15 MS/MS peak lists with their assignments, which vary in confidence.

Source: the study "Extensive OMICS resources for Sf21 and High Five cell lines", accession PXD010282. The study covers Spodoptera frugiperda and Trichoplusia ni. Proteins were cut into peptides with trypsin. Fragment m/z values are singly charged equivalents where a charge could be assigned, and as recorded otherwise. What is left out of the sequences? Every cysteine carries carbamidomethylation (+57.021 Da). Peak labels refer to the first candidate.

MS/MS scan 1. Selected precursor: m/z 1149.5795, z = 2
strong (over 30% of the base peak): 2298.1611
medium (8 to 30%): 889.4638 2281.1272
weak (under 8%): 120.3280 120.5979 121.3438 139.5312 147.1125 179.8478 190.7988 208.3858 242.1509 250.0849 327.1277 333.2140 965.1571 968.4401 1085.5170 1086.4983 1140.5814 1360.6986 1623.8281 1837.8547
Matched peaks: 147.1125 y1 +K; 333.2140 y3 +SV; 1085.5170 y10; 889.4638 b7; 1360.6986 b11; 1837.8547 b16; 327.1277 b3-H2O; 1140.5814 prec-H2O++; 2298.1611 prec
Best candidate: ENTFIQRPNIFSGFGEQSVK, probability 90%
Molecular formula: C103H156N28O32
Monoisotopic mass: 2297.1440 Da
Precursor error: +0.2 ppm
Taxon: Trichoplusia ni
Neutral mass: 2297.144 Da

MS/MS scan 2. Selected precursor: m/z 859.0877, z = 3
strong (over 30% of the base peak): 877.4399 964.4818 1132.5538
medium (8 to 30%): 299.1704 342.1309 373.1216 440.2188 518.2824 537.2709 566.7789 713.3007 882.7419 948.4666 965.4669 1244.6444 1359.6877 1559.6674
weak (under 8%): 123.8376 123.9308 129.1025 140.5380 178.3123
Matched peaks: 877.4399 y7; 964.4818 y8 +S; 299.1704 b3 +LGQ; 129.1025 y1-H2O; 537.2709 internal-PDPNI
Best candidate: LGQFICPDPNIDQISPETQQFK, probability 60%
Neutral mass: 2574.241 Da

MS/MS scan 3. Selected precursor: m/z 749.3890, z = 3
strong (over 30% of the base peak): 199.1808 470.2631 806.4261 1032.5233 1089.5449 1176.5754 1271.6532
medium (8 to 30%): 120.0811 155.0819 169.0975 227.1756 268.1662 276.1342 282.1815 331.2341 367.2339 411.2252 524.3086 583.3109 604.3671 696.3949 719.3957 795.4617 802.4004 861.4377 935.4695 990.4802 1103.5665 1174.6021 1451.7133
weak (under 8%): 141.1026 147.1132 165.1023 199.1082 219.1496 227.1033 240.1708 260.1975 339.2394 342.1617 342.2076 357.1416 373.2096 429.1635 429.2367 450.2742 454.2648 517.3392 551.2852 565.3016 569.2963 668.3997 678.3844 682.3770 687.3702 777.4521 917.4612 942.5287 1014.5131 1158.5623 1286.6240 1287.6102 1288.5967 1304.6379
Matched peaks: 147.1132 y1 +K; 260.1975 y2 +L; 331.2341 y3 +A; 517.3392 y5 +SV; 604.3671 y6 +S; 719.3957 y7 +D; 806.4261 y8 +S; 935.4695 y9 +E; 1032.5233 y10 +P; 1089.5449 y11 +G; 1176.5754 y12 +S; 1304.6379 y13 +Q; 1451.7133 y14 +F; 227.1756 b2 +IL; 342.2076 b3 +D; 429.2367 b4 +S; 583.3109 b6 +PG; 696.3949 b7 +I; 795.4617 b8 +V; 942.5287 b9 +F; 917.4612 y9-H2O; 1014.5131 y10-H2O; 1158.5623 y12-H2O; 1286.6240 y13-H2O; 1287.6102 y13-NH3; 411.2252 b4-H2O; 565.3016 b6-H2O; 678.3844 b7-H2O; 777.4521 b8-H2O; 199.1808 a2; 668.3997 a7; 155.0819 internal-PG; 199.1082 internal-PE-CO; 227.1033 internal-PE; 268.1662 internal-PGI; 276.1342 internal-FQ; 357.1416 internal-DSPG; 367.2339 internal-PGIV; 429.1635 internal-PESD; 120.0811 F immonium
Best candidate: ILDSPGIVFQSGPESDSSVALK, probability 99%
Molecular formula: C99H160N24O35
Monoisotopic mass: 2245.1478 Da
Precursor error: -1.2 ppm
Taxon: Trichoplusia ni
Neutral mass: 2245.145 Da

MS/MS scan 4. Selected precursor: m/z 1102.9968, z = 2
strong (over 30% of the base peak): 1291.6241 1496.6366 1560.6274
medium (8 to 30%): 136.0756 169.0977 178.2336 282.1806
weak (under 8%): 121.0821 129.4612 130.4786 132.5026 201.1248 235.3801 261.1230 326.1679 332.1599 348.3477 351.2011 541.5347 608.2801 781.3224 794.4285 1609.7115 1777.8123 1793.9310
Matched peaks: 608.2801 y5; 1560.6274 y13; 201.1248 b2 +SL; 1496.6366 y13-CH4SO; 1609.7115 y14-CH4SO; 1777.8123 y16-CH4SO; 282.1806 internal-PAL; 332.1599 internal-YPA; 136.0756 Y immonium
Best candidate: SLYPALPTEEDSM[+15.9949]FSTNMR, probability 60%
Neutral mass: 2203.979 Da

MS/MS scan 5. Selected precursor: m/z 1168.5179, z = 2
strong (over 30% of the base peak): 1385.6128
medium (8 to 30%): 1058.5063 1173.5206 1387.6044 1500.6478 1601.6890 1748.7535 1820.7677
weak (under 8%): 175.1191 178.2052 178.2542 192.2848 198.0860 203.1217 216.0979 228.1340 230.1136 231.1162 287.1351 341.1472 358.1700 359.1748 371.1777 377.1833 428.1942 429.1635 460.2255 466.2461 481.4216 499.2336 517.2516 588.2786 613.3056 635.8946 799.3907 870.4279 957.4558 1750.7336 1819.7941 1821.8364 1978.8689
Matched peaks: 175.1191 y1 +R; 466.2461 y3 +YQ; 613.3056 y4 +F; 799.3907 y5 +W; 870.4279 y6 +A; 957.4558 y7 +S; 1058.5063 y8 +T; 1173.5206 y9 +D; 1385.6128 y11 +PD; 1500.6478 y12 +D; 1601.6890 y13 +T; 1748.7535 y14 +F; 1819.7941 y15 +A; 231.1162 b2 +MV; 359.1748 b3 +Q; 517.2516 b5 +SA; 588.2786 b6 +A; 428.1942 b4-H2O; 499.2336 b5-H2O; 203.1217 a2; 198.0860 internal-QS-H2O; 216.0979 internal-QS; 228.1340 internal-VQ; 230.1136 internal-SAA; 287.1351 internal-QSA; 358.1700 internal-QSAA; 377.1833 internal-SAAF; 429.1635 internal-TDPD
Best candidate: MVQSAAFTDPDDTSAWFYQR, probability 99%
Molecular formula: C104H146N26O34S
Monoisotopic mass: 2335.0215 Da
Precursor error: -0.1 ppm
Neutral mass: 2335.021 Da

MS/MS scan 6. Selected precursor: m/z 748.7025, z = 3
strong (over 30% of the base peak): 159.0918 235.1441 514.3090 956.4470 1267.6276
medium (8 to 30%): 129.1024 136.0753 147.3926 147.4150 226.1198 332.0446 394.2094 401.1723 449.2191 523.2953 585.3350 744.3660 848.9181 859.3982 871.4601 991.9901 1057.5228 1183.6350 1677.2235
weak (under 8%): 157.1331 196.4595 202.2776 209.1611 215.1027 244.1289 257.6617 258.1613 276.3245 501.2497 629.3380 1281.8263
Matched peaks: 514.3090 y4; 257.6617 y4++; 629.3380 y5 +D; 744.3660 y6 +D; 859.3982 y7 +D; 956.4470 y8 +P; 1267.6276 y11 +PTL; 848.9181 y15++; 449.2191 b3 +VYW; 129.1024 y1-H2O; 235.1441 a2; 215.1027 internal-VD; 244.1289 internal-DK; 136.0753 Y immonium; 159.0918 W immonium
Best candidate: VYWVDADKPTLPDDDPNRK, probability 90%
Molecular formula: C100H150N26O33
Monoisotopic mass: 2243.0859 Da
Precursor error: -0.1 ppm
Taxon: Trichoplusia ni
Neutral mass: 2243.086 Da

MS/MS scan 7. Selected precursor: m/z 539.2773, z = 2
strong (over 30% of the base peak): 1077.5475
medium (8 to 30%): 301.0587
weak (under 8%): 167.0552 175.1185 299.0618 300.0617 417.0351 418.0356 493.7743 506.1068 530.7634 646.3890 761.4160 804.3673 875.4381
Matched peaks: 175.1185 y1 +R; 646.3890 y6; 761.4160 y7 +D; 804.3673 b7; 530.7634 prec-NH3++; 1077.5475 prec
Best candidate: CRDSALTVR, probability 90%
Molecular formula: C42H76N16O15S
Monoisotopic mass: 1076.5397 Da
Precursor error: +0.3 ppm
Neutral mass: 1076.540 Da

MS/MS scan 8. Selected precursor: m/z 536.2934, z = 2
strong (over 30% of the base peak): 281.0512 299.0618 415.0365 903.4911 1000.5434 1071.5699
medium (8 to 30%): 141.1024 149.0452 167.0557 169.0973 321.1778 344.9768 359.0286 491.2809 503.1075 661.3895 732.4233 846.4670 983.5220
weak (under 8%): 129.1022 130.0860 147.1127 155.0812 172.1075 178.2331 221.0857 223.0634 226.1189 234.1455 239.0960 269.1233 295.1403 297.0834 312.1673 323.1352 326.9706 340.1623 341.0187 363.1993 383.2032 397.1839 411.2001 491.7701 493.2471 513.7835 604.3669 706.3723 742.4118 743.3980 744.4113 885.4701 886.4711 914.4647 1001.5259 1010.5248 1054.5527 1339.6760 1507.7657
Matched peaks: 147.1127 y1 +K; 234.1455 y2 +S; 321.1778 y3 +S; 491.2809 y5 +GL; 604.3669 y6 +I; 661.3895 y7 +G; 732.4233 y8 +A; 846.4670 y9 +N; 903.4911 y10 +G; 1000.5434 y11 +P; 169.0973 b2 +AP; 226.1189 b3 +G; 340.1623 b4 +N; 411.2001 b5 +A; 129.1022 y1-H2O; 130.0860 y1-NH3; 886.4711 y10-NH3; 983.5220 y11-NH3; 491.7701 y11-H2O++; 323.1352 b4-NH3; 141.1024 a2; 312.1673 a4; 383.2032 a5; 155.0812 internal-PG; 269.1233 internal-PGN; 397.1839 internal-PGNAG
Best candidate: APGNAGIGLSSK, probability 99%
Molecular formula: C45H78N14O16
Monoisotopic mass: 1070.5720 Da
Precursor error: +0.2 ppm
Taxon: Trichoplusia ni
Neutral mass: 1070.572 Da

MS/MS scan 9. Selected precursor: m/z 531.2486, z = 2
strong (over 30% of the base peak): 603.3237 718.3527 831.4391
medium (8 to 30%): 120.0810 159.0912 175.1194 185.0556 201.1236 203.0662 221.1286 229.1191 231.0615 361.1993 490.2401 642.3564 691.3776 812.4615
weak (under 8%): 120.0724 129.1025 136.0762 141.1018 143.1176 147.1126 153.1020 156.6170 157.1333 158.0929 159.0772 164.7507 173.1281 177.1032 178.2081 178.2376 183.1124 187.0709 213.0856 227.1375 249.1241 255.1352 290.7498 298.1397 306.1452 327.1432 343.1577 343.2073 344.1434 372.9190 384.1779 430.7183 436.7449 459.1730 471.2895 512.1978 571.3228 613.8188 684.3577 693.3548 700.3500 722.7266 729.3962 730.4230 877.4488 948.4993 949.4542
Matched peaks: 175.1194 y1 +R; 361.1993 y2 +W; 490.2401 y3 +E; 603.3237 y4 +L; 718.3527 y5 +D; 831.4391 y6 +L; 231.0615 b2 +DD; 344.1434 b3 +L; 459.1730 b4 +D; 158.0929 y1-NH3; 700.3500 y5-H2O; 203.0662 a2; 201.1236 internal-DL-CO; 229.1191 internal-DL; 159.0912 W immonium
Best candidate: DDLDLEWR, probability 99%
Molecular formula: C46H68N12O17
Monoisotopic mass: 1060.4825 Da
Precursor error: +0.1 ppm
Neutral mass: 1060.483 Da

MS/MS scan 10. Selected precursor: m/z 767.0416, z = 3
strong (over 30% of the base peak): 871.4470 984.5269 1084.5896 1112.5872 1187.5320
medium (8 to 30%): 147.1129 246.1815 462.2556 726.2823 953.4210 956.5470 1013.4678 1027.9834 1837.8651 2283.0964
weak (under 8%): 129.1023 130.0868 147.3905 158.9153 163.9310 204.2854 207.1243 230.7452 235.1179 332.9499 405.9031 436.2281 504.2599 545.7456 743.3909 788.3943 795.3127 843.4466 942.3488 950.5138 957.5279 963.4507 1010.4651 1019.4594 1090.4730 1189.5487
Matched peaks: 147.1129 y1 +K; 246.1815 y2 +V; 462.2556 y4 +SE; 953.4210 y8; 1090.4730 y9 +H; 545.7456 y9++; 1187.5320 y10 +P; 504.2599 b4; 743.3909 b7 +PAA; 871.4470 b8 +Q; 436.2281 b8++; 984.5269 b9 +L; 1112.5872 b10 +Q; 788.3943 b14++; 1837.8651 b16 +FD; 129.1023 y1-H2O; 130.0868 y1-NH3; 843.4466 a8; 1084.5896 a10; 207.1243 internal-PH-CO; 235.1179 internal-PH; 726.2823 internal-PHDNFD
Best candidate: EFARPAAQLQPHDNFDSEVK, probability 99%
Molecular formula: C101H151N29O33
Monoisotopic mass: 2298.1029 Da
Precursor error: +0.0 ppm
Neutral mass: 2298.103 Da

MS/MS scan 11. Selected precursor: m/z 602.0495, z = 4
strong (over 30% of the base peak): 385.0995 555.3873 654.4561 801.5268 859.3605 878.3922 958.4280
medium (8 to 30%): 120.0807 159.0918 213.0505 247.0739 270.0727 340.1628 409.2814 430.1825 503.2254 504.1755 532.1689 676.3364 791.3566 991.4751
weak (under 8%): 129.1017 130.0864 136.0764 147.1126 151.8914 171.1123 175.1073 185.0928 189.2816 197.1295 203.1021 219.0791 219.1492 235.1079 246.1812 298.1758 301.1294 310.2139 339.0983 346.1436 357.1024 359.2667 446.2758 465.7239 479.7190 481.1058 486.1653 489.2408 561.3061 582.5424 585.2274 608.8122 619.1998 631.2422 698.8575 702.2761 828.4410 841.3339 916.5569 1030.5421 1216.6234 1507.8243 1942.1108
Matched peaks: 147.1126 y1 +K; 446.2758 y3 +WI; 561.3061 y4 +D; 676.3364 y5 +D; 791.3566 y6 +D; 878.3922 y7 +S; 991.4751 y8 +L; 203.1021 b2 +TT; 1030.5421 b9; 1216.6234 b10 +W; 608.8122 b10++; 129.1017 y1-H2O; 130.0864 y1-NH3; 185.0928 b2-H2O; 298.1758 b3-H2O; 698.8575 b12-H2O++; 175.1073 a2; 159.0918 W immonium
Best candidate: TTLTEPHHIWPTLSDDDWIK, probability 99%
Molecular formula: C110H161N27O34
Monoisotopic mass: 2404.1699 Da
Precursor error: -0.4 ppm
Neutral mass: 2404.169 Da

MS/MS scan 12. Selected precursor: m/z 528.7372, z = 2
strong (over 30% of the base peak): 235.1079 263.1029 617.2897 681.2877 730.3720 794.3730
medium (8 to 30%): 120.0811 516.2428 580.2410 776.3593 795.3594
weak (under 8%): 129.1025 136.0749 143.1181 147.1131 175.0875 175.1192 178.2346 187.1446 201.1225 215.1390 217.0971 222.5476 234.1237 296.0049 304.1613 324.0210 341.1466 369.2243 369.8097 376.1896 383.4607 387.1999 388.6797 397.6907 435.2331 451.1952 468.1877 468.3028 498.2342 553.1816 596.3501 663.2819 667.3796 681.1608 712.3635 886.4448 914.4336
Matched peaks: 175.1192 y1 +R; 304.1613 y2 +E; 451.1952 y3 +M[+15.9949]; 580.2410 y4 +E; 681.2877 y5 +T; 341.1466 y5++; 794.3730 y6 +L; 397.6907 y6++; 263.1029 b2 +DF; 376.1896 b3 +L; 387.1999 y3-CH4SO; 516.2428 y4-CH4SO; 617.2897 y5-CH4SO; 663.2819 y5-H2O; 730.3720 y6-CH4SO; 776.3593 y6-H2O; 388.6797 y6-H2O++; 235.1079 a2; 187.1446 internal-LT-CO; 215.1390 internal-LT; 120.0811 F immonium
Best candidate: DFLTEM[+15.9949]ER, probability 99%
Molecular formula: C44H69N11O17S
Monoisotopic mass: 1055.4594 Da
Precursor error: +0.5 ppm
Taxon: Trichoplusia ni
Neutral mass: 1055.460 Da

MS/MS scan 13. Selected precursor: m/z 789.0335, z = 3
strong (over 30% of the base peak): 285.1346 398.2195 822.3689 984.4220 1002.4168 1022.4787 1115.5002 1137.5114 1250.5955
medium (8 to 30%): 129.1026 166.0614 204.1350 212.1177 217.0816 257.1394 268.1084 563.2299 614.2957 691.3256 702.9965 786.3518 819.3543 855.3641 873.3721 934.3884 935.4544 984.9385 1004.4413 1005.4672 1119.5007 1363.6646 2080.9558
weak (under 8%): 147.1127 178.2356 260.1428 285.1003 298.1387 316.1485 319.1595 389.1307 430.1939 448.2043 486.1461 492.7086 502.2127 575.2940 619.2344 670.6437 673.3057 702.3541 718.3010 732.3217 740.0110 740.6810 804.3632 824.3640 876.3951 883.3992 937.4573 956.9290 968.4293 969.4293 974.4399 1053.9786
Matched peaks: 147.1127 y1 +K; 204.1350 y2 +G; 319.1595 y3 +D; 448.2043 y4 +E; 563.2299 y5 +D; 691.3256 y6 +K; 822.3689 y7 +M; 935.4544 y8 +L; 1022.4787 y9 +S; 1137.5114 y10 +D; 1250.5955 y11 +I; 1363.6646 y12 +I; 876.3951 y16++; 2080.9558 y19 +LTD; 740.0110 y20+++ +H; 285.1346 b2 +FH; 398.2195 b3 +L; 614.2957 b5 +TD; 786.3518 b7 +GD; 873.3721 b8 +S; 1002.4168 b9 +E; 1115.5002 b10 +I; 129.1026 y1-H2O; 430.1939 y4-H2O; 673.3057 y6-H2O; 804.3632 y7-H2O; 1005.4672 y9-NH3; 1119.5007 y10-H2O; 855.3641 b8-H2O; 492.7086 b9-H2O++; 257.1394 a2; 217.0816 internal-TD; 260.1428 internal-MK; 298.1387 internal-IDS-H2O; 316.1485 internal-IDS; 389.1307 internal-TDGD
Best candidate: FHLTDGDSEIIDSLMKDEDGK, probability 99%
Molecular formula: C100H157N25O39S
Monoisotopic mass: 2364.0791 Da
Precursor error: -0.2 ppm
Neutral mass: 2364.079 Da

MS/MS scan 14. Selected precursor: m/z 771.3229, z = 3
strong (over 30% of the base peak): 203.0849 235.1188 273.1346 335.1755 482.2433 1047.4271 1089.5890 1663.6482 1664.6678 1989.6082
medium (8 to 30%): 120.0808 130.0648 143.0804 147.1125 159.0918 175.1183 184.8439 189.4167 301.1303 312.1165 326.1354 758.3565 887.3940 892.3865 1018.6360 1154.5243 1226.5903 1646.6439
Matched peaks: 147.1125 y1 +K; 335.1755 y3 +GM; 482.2433 y4 +F; 758.3565 y6 +EF; 887.3940 y7 +E; 1047.4271 y8 +C; 301.1303 b2 +NW; 1646.6439 y13-NH3; 273.1346 a2; 235.1188 internal-PH; 120.0808 F immonium; 159.0918 W immonium
Best candidate: NWNPHPEEFNCEEFFGMK, probability 90%
Molecular formula: C104H138N26O31S2
Monoisotopic mass: 2310.9463 Da
Precursor error: +0.3 ppm
Taxon: Trichoplusia ni
Neutral mass: 2310.947 Da

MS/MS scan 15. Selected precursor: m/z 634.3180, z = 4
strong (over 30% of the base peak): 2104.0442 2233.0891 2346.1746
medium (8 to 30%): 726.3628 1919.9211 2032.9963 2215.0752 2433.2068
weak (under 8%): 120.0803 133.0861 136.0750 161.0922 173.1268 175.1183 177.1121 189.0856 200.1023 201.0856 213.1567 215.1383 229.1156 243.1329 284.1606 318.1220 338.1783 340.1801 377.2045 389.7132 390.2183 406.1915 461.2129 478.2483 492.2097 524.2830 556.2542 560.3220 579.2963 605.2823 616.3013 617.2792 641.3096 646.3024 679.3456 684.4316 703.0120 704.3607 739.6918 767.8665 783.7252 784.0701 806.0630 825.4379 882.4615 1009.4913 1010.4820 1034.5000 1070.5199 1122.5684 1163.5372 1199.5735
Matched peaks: 175.1183 y1 +R; 560.3220 y4 +TQR; 338.1783 y5++ +D; 461.2129 y7++ +MD; 1163.5372 y9 +IE; 646.3024 y10++ +Q; 1919.9211 y15; 2032.9963 y16 +L; 2104.0442 y17 +A; 2233.0891 y18 +E; 2346.1746 y19 +I; 2433.2068 y20 +S; 189.0856 b2 +TS; 2215.0752 y18-H2O; 284.1606 b3-H2O; 161.0922 a2; 201.0856 internal-EA; 215.1383 internal-LT; 243.1329 internal-IE
Best candidate: TSIEALTERLEQIEMDDTQRR, probability 99%
Molecular formula: C103H176N32O40S
Monoisotopic mass: 2533.2442 Da
Precursor error: -0.5 ppm
Neutral mass: 2533.243 Da